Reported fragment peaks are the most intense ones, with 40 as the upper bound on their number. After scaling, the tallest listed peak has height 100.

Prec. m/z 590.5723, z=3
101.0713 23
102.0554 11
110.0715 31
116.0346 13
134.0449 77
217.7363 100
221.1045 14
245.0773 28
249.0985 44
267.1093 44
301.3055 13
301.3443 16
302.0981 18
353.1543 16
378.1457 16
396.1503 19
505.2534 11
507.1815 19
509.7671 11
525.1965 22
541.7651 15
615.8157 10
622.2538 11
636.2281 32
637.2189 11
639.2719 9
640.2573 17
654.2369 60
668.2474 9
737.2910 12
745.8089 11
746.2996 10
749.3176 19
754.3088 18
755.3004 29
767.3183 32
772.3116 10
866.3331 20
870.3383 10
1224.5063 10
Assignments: y1 +D (134.0449) | y8 (772.3116) | b2 +EH (267.1093) | b3 +E (396.1503) | b4 +E (525.1965) | b5 +E (654.2369) | b6 +L (767.3183) | b7 +C (870.3383) | b11^2 (640.2573) | y1-H2O (116.0346) | y2-NH3 (245.0773) | y3-NH3 (302.0981) | y8-H2O (754.3088) | y8-NH3 (755.3004) | b2-H2O (249.0985) | b3-H2O (378.1457) | b4-H2O (507.1815) | b5-H2O (636.2281) | b6-H2O (749.3176) | b14-H2O^2 (745.8089) | b14-NH3^2 (746.2996) | a1 (102.0554) | internal SGHA (353.1543) | Q immonium (101.0713) | H immonium (110.0715)
Interpretation: EHEEELCQSGHATGQD
Confidence: near certain
Modifications: none; Chemical formula: C69H104N22O31S; Calculated mass: 1768.6959 Da; Mass error: -0.4 ppm; Cleavages seen: 9 of 15; Source protein: Gasdermin-E (Gsdme, Q9Z2D3); Location: 497-512; Species: Mus musculus; Residues whose order the peaks leave open: E1-H2, S9-H11, A12-Q15

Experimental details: The sample was sourced from Mus musculus. The sample: strain: C57BL/10J; extract: SDS lysate, MED FASP LysC and trypsin digest. Proteolysis was carried out with trypsin. Instrument used: Q Exactive HF. Fragmentation used: HCD.